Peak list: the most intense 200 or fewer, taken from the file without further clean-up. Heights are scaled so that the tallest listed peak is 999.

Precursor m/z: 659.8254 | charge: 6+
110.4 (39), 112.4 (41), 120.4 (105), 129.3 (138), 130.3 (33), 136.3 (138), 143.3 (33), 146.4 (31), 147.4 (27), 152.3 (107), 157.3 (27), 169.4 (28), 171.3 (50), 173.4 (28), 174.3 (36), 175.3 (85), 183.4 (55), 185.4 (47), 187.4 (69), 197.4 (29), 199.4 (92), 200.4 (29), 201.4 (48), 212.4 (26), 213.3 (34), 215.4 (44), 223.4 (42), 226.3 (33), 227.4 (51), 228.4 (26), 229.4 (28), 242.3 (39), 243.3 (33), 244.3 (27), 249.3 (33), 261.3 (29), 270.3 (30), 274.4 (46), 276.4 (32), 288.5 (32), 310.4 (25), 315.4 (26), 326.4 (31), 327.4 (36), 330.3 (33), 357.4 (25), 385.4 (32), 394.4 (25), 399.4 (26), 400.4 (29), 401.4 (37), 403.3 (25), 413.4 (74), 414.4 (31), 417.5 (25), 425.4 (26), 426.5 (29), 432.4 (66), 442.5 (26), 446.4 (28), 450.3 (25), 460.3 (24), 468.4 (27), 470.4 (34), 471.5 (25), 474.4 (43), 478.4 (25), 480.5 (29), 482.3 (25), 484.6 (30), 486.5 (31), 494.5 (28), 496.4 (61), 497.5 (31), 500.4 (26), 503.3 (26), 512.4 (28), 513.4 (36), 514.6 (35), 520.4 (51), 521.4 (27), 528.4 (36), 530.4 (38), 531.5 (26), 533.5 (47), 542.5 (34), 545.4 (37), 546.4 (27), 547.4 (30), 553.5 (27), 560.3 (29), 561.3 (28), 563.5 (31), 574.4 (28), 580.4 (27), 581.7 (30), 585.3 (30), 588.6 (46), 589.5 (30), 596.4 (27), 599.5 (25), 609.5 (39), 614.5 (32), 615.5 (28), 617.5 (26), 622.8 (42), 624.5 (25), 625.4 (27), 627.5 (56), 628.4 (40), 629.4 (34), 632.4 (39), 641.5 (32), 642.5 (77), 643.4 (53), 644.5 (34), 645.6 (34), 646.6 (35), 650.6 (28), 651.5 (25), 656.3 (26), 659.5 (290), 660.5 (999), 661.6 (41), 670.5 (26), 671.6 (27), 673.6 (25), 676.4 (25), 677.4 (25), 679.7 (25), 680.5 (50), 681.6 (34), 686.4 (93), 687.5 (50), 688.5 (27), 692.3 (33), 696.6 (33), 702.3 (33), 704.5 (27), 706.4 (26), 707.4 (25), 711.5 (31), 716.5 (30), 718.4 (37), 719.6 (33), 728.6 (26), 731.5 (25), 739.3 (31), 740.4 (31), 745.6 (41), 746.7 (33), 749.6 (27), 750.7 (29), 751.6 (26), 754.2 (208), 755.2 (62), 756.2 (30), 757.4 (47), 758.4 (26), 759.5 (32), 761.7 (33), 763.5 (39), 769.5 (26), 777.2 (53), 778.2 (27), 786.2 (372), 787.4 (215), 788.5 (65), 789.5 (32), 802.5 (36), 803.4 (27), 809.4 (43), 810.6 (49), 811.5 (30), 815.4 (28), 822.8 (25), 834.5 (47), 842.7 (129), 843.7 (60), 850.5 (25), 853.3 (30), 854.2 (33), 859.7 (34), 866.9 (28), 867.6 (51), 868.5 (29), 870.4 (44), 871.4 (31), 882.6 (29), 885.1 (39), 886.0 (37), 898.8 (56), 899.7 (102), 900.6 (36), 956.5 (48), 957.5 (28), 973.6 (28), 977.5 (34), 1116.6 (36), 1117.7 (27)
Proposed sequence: RLPELM(+15.99)SLLRDDDILILTADHGC(+57.02)DPTW(+3.99)TGTDHTR 0.90
Theoretical neutral mass: 3952.9048 Da
Error: +1.0 ppm
Explained intensity: 13%
Bonds covered: 11 of 33
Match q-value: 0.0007
Measured neutral mass: 3952.909 Da
Labelled peaks: [(110.4, "H immonium"), (129.3, "a1"), (175.3, "y1"), (242.3, "a2"), (270.3, "b2"), (276.4, "y2"), (413.4, "y3"), (496.4, "b4"), (528.4, "y4"), (609.5, "b5"), (686.4, "y6"), (687.5, "y6 13C"), (786.2, "b13 2+"), (842.7, "b14 2+"), (977.5, "y8")]

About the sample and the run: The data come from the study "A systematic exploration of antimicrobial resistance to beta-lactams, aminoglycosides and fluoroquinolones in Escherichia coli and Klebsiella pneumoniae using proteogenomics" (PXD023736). Sampled organism(s): Escherichia coli. Proteolysis was carried out with trypsin. Fragment spectra were generated by HCD and measured on Orbitrap Fusion Lumos. The fragment scans are low resolution (about ±0.5 m/z).